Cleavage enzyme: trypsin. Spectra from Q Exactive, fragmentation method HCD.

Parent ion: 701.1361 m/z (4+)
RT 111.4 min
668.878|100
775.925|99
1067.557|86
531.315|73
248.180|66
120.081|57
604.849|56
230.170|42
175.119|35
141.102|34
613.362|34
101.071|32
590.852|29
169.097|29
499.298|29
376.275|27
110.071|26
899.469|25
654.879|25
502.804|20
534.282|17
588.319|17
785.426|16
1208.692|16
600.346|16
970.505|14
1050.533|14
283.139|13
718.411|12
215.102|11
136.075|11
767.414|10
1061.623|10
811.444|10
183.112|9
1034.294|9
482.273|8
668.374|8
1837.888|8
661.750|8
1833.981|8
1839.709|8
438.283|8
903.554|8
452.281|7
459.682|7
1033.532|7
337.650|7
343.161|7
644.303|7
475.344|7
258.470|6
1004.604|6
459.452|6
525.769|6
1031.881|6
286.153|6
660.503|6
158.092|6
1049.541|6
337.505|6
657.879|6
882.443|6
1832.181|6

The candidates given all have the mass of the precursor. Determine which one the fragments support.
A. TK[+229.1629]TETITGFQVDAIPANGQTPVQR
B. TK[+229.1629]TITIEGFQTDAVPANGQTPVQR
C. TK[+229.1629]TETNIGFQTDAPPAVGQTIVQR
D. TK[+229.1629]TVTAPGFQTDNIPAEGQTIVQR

Option A: TK[+229.1629]TETITGFQVDAIPANGQTPVQR. Matching b and y ions: 17 for A, 8 for B, 1 for C and 1 for D.

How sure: 90%
Fragment annotation:
ion	m/z
imm(Q)	101.071
imm(F)	120.081
y1-17	158.092
y1	175.119
y2-17	286.153
b6^2	452.281
y4-17	482.273
y4	499.298
b7^2	502.804
y10-17^2	525.769
b8^2	531.315
y10^2	534.282
y5	600.346
b9^2	604.849
b10^2	668.878
b11^2	718.411
y7-18	767.414
b12^2	775.925
y7	785.426
b13^2	811.444
y8-17	882.443
y8	899.469
b6	903.554
y9	970.505
b7	1004.604
y10-18	1049.541
y10-17	1050.533
b8	1061.623
y10	1067.557
b9	1208.692